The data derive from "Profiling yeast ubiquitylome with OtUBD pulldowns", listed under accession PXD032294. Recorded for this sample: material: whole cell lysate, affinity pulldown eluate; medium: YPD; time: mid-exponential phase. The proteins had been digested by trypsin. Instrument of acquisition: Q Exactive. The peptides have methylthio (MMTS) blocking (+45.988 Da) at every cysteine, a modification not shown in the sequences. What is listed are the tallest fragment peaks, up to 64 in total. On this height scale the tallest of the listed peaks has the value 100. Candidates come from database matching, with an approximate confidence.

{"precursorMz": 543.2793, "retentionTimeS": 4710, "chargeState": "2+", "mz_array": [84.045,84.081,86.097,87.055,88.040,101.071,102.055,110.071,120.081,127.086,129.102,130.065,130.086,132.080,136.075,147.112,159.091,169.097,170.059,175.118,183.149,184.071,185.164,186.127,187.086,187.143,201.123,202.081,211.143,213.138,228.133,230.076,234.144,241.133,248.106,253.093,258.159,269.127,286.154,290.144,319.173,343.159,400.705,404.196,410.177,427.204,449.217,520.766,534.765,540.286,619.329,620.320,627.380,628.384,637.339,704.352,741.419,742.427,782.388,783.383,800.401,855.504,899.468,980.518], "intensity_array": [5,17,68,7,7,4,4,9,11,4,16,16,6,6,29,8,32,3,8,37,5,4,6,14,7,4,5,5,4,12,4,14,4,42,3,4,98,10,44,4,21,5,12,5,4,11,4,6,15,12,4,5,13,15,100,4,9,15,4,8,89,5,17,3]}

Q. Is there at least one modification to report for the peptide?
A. No modification to report.

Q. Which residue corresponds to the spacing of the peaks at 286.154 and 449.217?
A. The spacing comes out at 163.063. That corresponds to tyrosine (Y), residue mass 163.063.

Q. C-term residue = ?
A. Arginine (R).

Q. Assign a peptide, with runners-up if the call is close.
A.
1. WVYPLHDR: 99%

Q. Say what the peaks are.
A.
immonium L/I 86.097
immonium D 88.040
immonium H 110.071
immonium Y 136.075
immonium W 159.091
y1+ 175.118
internal PL-CO 183.149
internal PL 211.143
internal HD 253.093
a2+ 258.159
b2+ 286.154
y2+ 290.144
y5++ 319.173
y6++ 400.705
y3-NH3+ 410.177
y3+ 427.204
b3+ 449.217
prec-NH3++ 534.765
y4+ 540.286
y5-H2O+ 619.329
y5+ 637.339
y6-H2O+ 782.388
y6+ 800.401
y7+ 899.468

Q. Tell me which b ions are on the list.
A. b2 and b3.

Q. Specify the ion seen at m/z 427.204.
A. That peak, m/z 427.204, is y3+: the last 3 residues (HDR), charge 1+.